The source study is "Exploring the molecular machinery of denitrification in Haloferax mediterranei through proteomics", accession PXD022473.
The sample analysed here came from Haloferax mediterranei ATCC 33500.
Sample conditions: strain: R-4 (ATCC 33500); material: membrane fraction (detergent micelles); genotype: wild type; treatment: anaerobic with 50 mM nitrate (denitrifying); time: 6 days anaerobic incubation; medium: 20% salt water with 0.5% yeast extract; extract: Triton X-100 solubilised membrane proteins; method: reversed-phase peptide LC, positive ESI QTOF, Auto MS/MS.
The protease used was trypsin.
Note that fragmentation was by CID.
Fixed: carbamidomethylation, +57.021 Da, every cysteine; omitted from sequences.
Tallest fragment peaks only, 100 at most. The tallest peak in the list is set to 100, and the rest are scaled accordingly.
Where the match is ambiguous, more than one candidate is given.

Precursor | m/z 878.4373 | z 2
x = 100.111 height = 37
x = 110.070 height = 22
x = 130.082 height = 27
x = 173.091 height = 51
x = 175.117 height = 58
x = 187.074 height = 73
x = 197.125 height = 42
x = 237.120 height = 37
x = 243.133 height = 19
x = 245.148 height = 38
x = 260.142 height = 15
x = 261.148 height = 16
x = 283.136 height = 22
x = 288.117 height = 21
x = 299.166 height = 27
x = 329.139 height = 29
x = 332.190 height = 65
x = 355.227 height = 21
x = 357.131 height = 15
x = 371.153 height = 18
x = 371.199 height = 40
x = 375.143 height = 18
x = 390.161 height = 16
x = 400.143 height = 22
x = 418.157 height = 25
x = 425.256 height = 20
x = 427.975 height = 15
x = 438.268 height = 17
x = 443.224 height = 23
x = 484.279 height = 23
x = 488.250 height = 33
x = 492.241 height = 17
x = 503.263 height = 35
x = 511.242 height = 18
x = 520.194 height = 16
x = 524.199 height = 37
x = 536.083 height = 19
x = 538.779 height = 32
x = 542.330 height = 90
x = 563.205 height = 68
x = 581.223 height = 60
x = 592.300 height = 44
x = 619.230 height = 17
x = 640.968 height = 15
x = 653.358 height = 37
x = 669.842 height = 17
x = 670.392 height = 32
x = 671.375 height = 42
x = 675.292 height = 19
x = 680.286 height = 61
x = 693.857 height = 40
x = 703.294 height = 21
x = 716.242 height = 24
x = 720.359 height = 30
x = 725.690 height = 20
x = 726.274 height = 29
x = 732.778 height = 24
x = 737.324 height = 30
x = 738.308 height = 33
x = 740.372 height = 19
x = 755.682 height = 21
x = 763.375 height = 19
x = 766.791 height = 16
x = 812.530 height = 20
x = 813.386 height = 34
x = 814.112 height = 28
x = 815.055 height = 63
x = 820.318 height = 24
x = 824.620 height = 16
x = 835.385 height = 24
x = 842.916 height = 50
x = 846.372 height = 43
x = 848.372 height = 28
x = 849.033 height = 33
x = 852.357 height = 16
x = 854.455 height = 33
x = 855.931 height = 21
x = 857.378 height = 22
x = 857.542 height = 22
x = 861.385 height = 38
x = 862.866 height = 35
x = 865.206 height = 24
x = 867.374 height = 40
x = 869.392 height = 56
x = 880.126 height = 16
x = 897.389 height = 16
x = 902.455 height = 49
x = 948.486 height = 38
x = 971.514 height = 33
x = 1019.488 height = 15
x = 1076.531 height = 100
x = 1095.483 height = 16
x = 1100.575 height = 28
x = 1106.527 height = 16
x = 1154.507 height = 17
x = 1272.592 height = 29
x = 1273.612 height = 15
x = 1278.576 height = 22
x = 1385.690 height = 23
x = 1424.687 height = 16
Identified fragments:
  542.330 y5
  332.190 y3
  842.916 y16^2
  371.199 b4
  653.358 y6-NH3
  971.514 y9
  670.392 y6
  1272.592 y12
  1100.575 y10
  1385.690 y13
  484.279 b5
  1424.687 b14
First choice: ALGEIGS[Formyl]EEATQPIANK
Match probability: 85%
Modified residues: formylation on S7; Theoretical neutral mass: 1754.8687 Da; Explained intensity: 15%; Backbone bonds with an ion: 8 of 16; Organism: Haloferax mediterranei; Neutral mass: 1754.860 Da